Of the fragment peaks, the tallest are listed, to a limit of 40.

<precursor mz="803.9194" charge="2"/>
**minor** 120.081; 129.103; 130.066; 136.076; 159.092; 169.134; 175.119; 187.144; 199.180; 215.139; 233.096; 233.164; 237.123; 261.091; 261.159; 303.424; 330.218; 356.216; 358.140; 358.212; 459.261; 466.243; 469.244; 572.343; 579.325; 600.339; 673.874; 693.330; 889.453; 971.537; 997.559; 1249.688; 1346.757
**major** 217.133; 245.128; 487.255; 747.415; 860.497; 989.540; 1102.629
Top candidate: MEPFIELPAIFSGR (0.99)
PTMs: none
Molecular formula: C75H115N17O20S
Theoretical neutral mass: 1605.8225 Da
Matched intensity: 84%
Protein match: Cytochrome c synthesis protein (BATR1942_09445, A0ABM5LYQ5)
Protein's organism: Bacillus atrophaeus
Measured neutral mass: 1605.824 Da
Peaks accounted for: 175.119 (y1), 466.243 (y4), 579.325 (y5), 747.415 (y7), 860.497 (y8), 989.540 (y9), 1102.629 (y10), 1249.688 (y11), 1346.757 (y12), 673.874 (y12++), 261.091 (b2), 358.140 (b3), 971.537 (y9-H2O), 233.096 (a2), 217.133 (int PF-CO), 233.164 (int FI-CO), 245.128 (int PF), 261.159 (int FI), 356.216 (int IEL), 358.212 (int PFI), 487.255 (int EPFI), 600.339 (int PFIEL), 120.081 (imm F)

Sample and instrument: Material from Bacillus atrophaeus ATCC 9372 was analysed. Conditions of this sample: strain: ATCC 9372; material: spores; extract: SDS-PAGE single band, trypsin digest. The digesting enzyme was trypsin. The data come from Q Exactive HF.